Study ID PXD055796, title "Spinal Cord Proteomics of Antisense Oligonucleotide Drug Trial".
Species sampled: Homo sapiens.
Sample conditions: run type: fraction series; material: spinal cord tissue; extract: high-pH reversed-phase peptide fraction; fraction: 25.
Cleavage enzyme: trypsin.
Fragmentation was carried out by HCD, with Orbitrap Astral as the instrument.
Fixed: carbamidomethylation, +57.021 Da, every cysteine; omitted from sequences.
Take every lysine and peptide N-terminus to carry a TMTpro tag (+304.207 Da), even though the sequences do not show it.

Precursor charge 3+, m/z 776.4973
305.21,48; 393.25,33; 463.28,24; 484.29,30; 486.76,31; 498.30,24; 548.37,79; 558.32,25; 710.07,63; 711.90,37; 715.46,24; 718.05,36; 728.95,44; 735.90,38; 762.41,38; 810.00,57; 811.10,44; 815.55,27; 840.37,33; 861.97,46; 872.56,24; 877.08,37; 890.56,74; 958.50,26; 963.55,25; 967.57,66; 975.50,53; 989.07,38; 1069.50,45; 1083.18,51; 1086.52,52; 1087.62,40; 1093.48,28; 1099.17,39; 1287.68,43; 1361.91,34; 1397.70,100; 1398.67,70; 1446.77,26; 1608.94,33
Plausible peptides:
1. DKDGKPLLPK	highly likely, 85%
2. another sequence or form	less likely, 15%
Mods: only the fixed ones | Monoisotopic mass: 2326.4730 Da | Mass error: -1.3 ppm | Bond coverage: 3 of 9 | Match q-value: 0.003 | Species: Homo sapiens
Peak assignments: y2+ 548.37 | b3+ 967.57 | b3++ 484.29 | b5++ 728.95 | b8++ 890.56 | intact tag 305.21